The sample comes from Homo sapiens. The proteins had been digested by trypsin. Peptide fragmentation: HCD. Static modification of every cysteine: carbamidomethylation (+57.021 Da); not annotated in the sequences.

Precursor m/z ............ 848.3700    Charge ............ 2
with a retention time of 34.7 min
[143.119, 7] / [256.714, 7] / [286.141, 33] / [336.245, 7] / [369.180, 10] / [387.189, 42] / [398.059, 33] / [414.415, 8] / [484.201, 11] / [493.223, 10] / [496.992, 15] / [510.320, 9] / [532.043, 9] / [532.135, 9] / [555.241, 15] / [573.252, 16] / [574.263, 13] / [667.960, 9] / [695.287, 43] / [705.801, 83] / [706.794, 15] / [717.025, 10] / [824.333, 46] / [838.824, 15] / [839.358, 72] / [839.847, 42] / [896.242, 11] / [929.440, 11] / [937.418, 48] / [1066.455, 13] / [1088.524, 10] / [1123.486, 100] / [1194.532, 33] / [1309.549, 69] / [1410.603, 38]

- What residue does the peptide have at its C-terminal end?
  K, that is, lysine.

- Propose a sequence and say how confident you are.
  DGLTN[Deamidated]AGELESDSGSDK
ID confidence: very strong, 99%

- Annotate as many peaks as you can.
  1123.49 -> y11 | 705.80 -> y14 2+ | 839.36 -> parent-H2O 2+ | 1309.55 -> y13 | 937.42 -> y9 | 824.33 -> y8 | 695.29 -> y7 | 387.19 -> b4 | 839.85 -> parent-NH3 2+ | 1410.60 -> y14 | 1194.53 -> y12 | 286.14 -> b3 | 573.25 -> b6 | 555.24 -> b6-H2O | 1066.46 -> y10 | 484.20 -> b5-H2O | 493.22 -> y5 | 369.18 -> b4-H2O

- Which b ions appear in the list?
  b3, b4 and b6.

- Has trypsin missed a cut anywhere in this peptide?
  No.

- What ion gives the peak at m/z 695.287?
  The peak at m/z 695.287 is y7: the last 7 residues (SDSGSDK), charge 1+.

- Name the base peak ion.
  You are looking at y11 at m/z 1123.486, which corresponds to the last 11 residues (GELESDSGSDK), charge 1+.